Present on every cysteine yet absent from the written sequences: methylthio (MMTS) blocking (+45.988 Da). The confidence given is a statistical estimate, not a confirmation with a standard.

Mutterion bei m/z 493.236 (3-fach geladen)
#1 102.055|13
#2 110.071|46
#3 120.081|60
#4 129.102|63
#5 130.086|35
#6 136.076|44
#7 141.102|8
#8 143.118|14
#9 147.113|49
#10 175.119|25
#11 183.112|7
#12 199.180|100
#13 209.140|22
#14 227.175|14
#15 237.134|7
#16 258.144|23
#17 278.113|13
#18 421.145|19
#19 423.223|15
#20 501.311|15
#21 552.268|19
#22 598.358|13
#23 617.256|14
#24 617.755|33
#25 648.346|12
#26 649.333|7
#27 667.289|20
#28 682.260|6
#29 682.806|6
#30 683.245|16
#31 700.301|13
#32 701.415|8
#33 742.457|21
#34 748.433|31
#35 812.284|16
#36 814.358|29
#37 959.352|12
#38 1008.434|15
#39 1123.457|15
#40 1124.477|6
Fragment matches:
199.180  a_2+
129.102  y_1-H2O+
120.081  imm. F
147.113  y_1+
110.071  imm. H
130.086  y_1-NH3+
617.755  y_10-NH3++
814.358  y_6+
258.144  y_2-H2O+
667.289  y_5+
552.268  y_4+
1008.434  y_8+
1123.457  y_9+
423.223  y_3+
617.256  y_10-H2O++
227.175  b_2+
102.055  imm. E
682.806  y_11++
Interpretation: LLQDGHFDEFEK
Certainty: firm
Modifications: none
Share of listed intensity explained: 63%
Bond coverage: 9 of 11
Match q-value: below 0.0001
Protein match: ATP-dependent RNA helicase MAK5 (MAK5, P38112)
Precursor neutral mass: 1476.686 Da
Residues whose order the peaks leave open: G5-H6, F10-E11

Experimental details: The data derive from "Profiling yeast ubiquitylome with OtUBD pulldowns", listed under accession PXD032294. The sample is from Saccharomyces cerevisiae. Digestion was done with trypsin. The measurements were made on Q Exactive.